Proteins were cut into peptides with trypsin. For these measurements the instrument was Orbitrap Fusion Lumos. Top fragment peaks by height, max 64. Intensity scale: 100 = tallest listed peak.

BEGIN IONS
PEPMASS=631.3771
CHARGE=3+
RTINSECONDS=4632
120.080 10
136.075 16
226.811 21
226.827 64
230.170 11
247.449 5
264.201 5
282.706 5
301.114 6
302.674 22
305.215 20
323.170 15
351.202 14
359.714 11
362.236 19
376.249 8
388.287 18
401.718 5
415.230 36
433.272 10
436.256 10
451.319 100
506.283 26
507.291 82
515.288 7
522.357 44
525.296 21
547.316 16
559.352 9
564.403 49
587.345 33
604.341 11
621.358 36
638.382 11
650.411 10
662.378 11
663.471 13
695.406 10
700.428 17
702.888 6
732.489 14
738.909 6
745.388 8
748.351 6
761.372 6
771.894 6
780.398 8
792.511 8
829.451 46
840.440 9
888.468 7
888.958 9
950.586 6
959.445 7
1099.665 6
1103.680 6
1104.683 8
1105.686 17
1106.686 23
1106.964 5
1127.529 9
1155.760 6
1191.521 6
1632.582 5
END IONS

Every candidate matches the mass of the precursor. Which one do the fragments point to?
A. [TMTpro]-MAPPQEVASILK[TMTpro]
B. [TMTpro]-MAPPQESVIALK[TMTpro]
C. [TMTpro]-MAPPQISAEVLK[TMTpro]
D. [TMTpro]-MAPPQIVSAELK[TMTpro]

C fits best.

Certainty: 99%
Fragment matches: 451.319 -> y1, 507.291 -> b2, 564.403 -> y2, 829.451 -> b5, 305.215 -> whole tag, 323.170 -> internal-PPQ, 663.471 -> y3, 604.341 -> b3, 436.256 -> b1, 792.511 -> y4, 950.586 -> y6, 282.706 -> y2++